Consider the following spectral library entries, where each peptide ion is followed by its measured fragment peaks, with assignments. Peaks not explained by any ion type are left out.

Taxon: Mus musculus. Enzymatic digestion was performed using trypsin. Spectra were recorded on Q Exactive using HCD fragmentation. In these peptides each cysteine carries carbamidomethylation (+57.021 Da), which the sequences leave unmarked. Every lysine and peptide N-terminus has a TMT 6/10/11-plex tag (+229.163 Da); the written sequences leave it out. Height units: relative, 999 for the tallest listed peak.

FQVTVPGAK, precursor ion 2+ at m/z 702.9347
101.071 26 imm(Q)
120.081 28 imm(F)
155.081 23 int PG
230.170 787 whole tag
349.243 95 a1
376.275 220 y1
377.238 220 b1
447.312 58 y2
477.303 63 a2
504.334 67 y3
505.297 406 b2
576.370 110 a3
601.387 999 y4
604.365 200 b3
677.419 41 a4
687.402 103 b4-H2O
693.927 21 prec-H2O++
700.456 101 y5
705.413 346 b4
776.487 66 a5
786.470 145 b5-H2O
801.503 100 y6
804.481 250 b5
900.572 57 y7
1028.631 28 y8
Confidence: 99%